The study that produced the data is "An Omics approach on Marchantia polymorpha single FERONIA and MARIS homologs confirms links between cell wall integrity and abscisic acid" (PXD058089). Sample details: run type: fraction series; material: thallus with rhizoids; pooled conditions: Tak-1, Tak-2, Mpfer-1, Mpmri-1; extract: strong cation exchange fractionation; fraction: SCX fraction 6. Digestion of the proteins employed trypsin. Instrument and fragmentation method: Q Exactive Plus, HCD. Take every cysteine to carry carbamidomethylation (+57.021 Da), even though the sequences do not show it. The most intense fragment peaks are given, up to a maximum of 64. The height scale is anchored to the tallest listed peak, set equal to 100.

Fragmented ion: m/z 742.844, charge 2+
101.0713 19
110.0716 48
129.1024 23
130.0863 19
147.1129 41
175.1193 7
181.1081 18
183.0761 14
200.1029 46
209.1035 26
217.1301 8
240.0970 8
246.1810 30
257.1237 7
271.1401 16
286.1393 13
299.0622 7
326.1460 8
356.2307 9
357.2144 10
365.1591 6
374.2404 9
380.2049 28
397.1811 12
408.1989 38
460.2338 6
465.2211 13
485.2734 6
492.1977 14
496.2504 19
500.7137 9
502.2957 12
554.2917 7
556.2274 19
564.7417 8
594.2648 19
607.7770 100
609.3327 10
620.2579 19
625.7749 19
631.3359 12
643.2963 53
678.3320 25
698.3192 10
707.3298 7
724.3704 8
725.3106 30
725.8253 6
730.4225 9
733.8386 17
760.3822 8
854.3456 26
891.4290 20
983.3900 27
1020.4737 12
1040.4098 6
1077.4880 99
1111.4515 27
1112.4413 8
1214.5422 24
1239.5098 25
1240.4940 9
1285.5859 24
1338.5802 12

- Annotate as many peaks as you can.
  y1 +K: 147.1129
y2 +V: 246.1810
y3 +Q: 374.2404
y4 +Q: 502.2957
y5 +E: 631.3359
y6 +E: 760.3822
y7 +M: 891.4290
y8 +E: 1020.4737
y9 +G: 1077.4880
y10 +H: 1214.5422
y10(2+): 607.7770
y11 +A: 1285.5859
y11(2+): 643.2963
y12(2+) +Q: 707.3298
b2 +AQ: 200.1029
b3 +A: 271.1401
b4 +H: 408.1989
b5 +G: 465.2211
b6 +E: 594.2648
b7 +M: 725.3106
b8 +E: 854.3456
b9 +E: 983.3900
b9(2+): 492.1977
b10 +Q: 1111.4515
b10(2+): 556.2274
b11 +Q: 1239.5098
b11(2+): 620.2579
b12 +V: 1338.5802
y1-H2O: 129.1024
y1-NH3: 130.0863
y3-H2O: 356.2307
y3-NH3: 357.2144
y4-NH3: 485.2734
y12-H2O(2+): 698.3192
b2-NH3: 183.0761
a4: 380.2049
prec-H2O(2+): 733.8386
internal-AH-CO: 181.1081
internal-AH: 209.1035
internal-QQ: 257.1237
Imm-Q: 101.0713
Imm-H: 110.0716

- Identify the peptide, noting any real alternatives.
  AQAHGEMEEQQVK, very high, 99%

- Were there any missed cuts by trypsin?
  No site was missed.

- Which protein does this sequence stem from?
  Uncharacterized protein (AXG93_2269s1110, A0A176VIP7), residues 40 to 52.

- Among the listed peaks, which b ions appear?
  b2, b3, b4, b5, b6, b7, b8, b9, b10, b11 and b12.